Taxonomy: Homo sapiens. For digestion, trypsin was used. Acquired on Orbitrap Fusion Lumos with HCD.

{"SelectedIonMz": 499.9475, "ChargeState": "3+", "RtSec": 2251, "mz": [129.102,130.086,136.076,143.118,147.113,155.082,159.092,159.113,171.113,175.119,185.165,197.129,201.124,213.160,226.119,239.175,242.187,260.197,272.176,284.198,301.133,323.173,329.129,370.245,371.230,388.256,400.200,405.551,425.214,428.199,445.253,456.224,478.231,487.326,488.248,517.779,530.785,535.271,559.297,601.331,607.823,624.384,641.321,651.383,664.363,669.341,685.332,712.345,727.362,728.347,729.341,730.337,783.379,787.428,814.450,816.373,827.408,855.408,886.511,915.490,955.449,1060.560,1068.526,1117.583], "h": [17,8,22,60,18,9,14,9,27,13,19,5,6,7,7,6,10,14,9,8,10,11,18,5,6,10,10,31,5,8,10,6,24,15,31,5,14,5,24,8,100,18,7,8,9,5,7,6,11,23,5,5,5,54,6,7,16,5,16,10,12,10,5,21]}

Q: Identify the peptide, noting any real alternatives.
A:
1. GLLPGC(pam)VYHVQLK [0.90]

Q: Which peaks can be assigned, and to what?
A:
607.82	y10++
143.12	a2+
405.55	y10+++
171.11	b2+
559.30	y9++
136.08	immonium Y
1117.58	y9+
147.11	y1+
329.13	internal PGC(pam)
624.38	y5+
129.10	y1-H2O+
886.51	y7+
487.33	y4+
530.79	y8++
260.20	y2+
400.20	internal VYH
1060.56	y8+
388.26	y3+
242.19	y2-H2O+
155.08	internal PG
664.36	y11++
130.09	y1-NH3+
284.20	b3+
428.20	internal PGC(pam)V
371.23	y3-NH3+
370.25	y3-H2O+